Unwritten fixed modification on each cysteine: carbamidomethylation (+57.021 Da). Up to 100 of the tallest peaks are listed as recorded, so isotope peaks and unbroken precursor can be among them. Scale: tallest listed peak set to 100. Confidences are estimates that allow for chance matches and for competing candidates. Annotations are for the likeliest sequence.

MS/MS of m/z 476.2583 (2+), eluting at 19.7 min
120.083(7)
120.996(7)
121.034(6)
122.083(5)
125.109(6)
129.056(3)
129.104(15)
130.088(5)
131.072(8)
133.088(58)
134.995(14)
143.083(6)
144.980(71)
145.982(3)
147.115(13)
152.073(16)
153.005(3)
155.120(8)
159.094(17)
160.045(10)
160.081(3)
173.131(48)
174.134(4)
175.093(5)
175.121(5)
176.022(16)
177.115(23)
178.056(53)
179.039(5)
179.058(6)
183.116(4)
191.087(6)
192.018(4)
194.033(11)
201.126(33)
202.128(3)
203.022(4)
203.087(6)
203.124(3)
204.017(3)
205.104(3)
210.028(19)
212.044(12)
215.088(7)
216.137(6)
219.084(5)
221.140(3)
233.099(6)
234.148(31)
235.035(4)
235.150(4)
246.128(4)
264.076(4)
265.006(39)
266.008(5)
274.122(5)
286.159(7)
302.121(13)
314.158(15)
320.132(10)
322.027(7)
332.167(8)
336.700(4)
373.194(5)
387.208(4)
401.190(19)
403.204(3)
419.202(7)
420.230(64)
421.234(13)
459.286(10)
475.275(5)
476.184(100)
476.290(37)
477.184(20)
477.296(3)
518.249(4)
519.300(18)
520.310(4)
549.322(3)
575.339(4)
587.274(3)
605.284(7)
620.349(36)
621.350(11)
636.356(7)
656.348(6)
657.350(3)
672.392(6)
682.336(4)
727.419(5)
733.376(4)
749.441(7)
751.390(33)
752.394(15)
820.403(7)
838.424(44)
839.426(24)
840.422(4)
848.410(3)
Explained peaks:
  147.115 y1 +K
  234.148 y2 +S
  420.230 y3 +W
  519.300 y4 +V
  620.349 y5 +T
  751.390 y6 +M
  838.424 y7 +S
  201.126 b2 +LS
  332.167 b3 +M
  129.104 y1-H2O
  130.088 y1-NH3
  216.137 y2-H2O
  403.204 y3-NH3
  733.376 y6-H2O
  183.116 b2-H2O
  314.158 b3-H2O
  173.131 a2
  302.121 int(SMT-H2O)
  320.132 int(SMT)
  373.194 int(VWS)
  387.208 int(TVW)
  419.202 int(SMTV)
  518.249 int(MTVW)
  159.094 imm(W)
  174.134 a2 iso1
  202.128 b2 iso1
  235.150 y2 iso1
  421.234 y3 iso1
  621.350 y5 iso1
  752.394 y6 iso1
  839.426 y7 iso1
  840.422 y7 iso2
Candidate: LSMTVWSK
Match confidence: 90%
Alternative assignments: none
Calculated monoisotopic mass: 950.4895 Da | Matched intensity: 40% | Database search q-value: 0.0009 | Taxon: Mus musculus

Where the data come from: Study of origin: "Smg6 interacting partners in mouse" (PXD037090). Sample: Mus musculus. Sample details: material: testis lysate; treatment: immunoprecipitation with anti-SMG7. Peptides were produced with trypsin as the protease. MS2 spectra: HCD, acquired on LTQ Orbitrap Elite.